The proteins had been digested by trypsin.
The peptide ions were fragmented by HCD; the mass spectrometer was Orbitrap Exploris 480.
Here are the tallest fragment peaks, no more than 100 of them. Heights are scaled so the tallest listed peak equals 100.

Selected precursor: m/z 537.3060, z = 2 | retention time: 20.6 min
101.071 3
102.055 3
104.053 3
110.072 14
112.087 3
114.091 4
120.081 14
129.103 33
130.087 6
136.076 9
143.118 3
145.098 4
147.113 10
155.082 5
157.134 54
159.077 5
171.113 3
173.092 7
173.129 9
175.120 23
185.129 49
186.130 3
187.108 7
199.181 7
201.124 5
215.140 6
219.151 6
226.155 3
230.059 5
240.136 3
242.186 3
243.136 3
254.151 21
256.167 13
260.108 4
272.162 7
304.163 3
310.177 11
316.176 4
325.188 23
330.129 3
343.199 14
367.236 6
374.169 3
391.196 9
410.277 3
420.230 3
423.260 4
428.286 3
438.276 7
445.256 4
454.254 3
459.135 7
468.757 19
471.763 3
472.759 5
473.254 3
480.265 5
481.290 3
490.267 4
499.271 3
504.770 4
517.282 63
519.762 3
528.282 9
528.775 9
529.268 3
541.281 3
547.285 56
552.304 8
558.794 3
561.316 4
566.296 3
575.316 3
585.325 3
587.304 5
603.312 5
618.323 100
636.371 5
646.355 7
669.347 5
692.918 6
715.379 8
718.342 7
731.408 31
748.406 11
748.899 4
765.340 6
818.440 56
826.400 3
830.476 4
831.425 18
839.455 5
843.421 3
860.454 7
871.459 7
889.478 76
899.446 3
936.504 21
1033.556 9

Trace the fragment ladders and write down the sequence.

In neutral form, the 2+ precursor at m/z 537.3060 has a mass of 1072.597 Da.

We read the y series from the C-terminus, starting from water plus a proton (19.018):
y1 175.120: +156.102 = R
y2 304.163: +129.043 = E
y3 391.196: +87.033 = S
y4 490.267: +99.071 = V
y5 547.285: +57.018 = G
y6 618.323: +71.038 = A
y7 731.408: +113.085 = L/I
y8 818.440: +87.032 = S
y9 889.478: +71.038 = A
Whole peptide (MH+) minus the last y ion: 184.13 = possibly A + L/I

b ladder (N-terminus first), start = proton (1.007):
b2 185.129: +184.122 = possibly A + L/I
b3 256.167: +71.038 = A
b4 343.199: +87.032 = S

Putting the steps together: <gap 184.122>ASLAGVSER. This is not a full sequence. Mass does not tell L from I, so L stands for either.

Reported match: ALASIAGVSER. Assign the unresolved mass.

184.122 Da is AL, whose residues add up to 184.121.
Its calculated mass is 1072.588 Da, and the precursor gives 1072.597.

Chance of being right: 99%
Ions assigned: y1 at 175.120, y2 at 304.163, y3 at 391.196, y4 at 490.267, y5 at 547.285, y6 at 618.323, y7 at 731.408, y8 at 818.440, y9 at 889.478, b2 at 185.129, b3 at 256.167, b4 at 343.199, y3-NH3 at 374.169, y9-H2O at 871.459, b4-H2O at 325.188, b5-H2O at 438.276, a2 at 157.134, AS internal at 159.077, SI-CO internal at 173.129, VS internal at 187.108, SI internal at 201.124, LAS-H2O internal at 254.151, LAS internal at 272.162, imm(E) at 102.055, imm(R-NH3) at 112.087
Apparently also in the isolation window: DVDVALDTAR (2+), giving b3 at 330.129, y5 at 575.316, y6 at 646.355, y8 at 860.454